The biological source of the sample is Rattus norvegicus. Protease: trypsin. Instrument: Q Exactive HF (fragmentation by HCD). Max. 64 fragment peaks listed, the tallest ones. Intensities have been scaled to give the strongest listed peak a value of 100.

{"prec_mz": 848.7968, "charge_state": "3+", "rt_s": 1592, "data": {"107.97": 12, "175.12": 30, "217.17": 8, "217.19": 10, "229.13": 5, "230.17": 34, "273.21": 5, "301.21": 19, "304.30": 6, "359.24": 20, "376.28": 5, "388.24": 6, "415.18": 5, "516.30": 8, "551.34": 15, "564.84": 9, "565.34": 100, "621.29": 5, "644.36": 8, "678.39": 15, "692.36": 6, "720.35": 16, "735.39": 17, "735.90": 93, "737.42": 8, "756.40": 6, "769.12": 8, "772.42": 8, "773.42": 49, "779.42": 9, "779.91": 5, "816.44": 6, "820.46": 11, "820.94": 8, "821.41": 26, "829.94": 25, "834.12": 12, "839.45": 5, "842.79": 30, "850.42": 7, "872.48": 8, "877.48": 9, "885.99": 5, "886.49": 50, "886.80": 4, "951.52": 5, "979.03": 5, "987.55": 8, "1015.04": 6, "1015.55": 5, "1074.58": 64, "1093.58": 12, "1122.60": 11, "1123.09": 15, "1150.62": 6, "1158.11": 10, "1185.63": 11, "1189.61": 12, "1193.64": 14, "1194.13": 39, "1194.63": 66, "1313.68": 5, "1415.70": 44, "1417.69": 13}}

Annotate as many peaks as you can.
175.12 y1+ | 229.13 y2-NH3+ | 230.17 tag ion | 273.21 a1+ | 301.21 b1+ | 359.24 y3+ | 388.24 b2+ | 415.18 int(PSTE) | 516.30 b3+ | 565.34 b6++ | 644.36 b4+ | 678.39 b8++ | 735.90 b9++ | 756.40 y7-NH3+ | 772.42 b5+ | 773.42 y7+ | 779.42 b10++ | 820.94 b11-H2O++ | 829.94 b11++ | 842.79 p-H2O+++ | 877.48 b12-H2O++ | 987.55 y9+ | 1015.04 y16++ | 1074.58 y10+ | 1093.58 b16++ | 1122.60 y18++ | 1185.63 b18++ | 1189.61 y11+ | 1415.70 y13+

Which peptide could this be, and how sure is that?
(tmt)-ASQQQK(tmt)PEDSTIPSTELAR
Estimated probability: 0.99

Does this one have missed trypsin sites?
Missed cleavages: none.

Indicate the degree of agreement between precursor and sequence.
The m/z calculates to 848.7938, so the error is +3.5 ppm.

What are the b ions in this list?
b1, b2, b3, b4, b5, b6, b8, b9, b10, b11, b16 and b18.

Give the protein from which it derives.
26S proteasome non-ATPase regulatory subunit 8 (Psmd8, F1LMQ3), residues 322 to 340.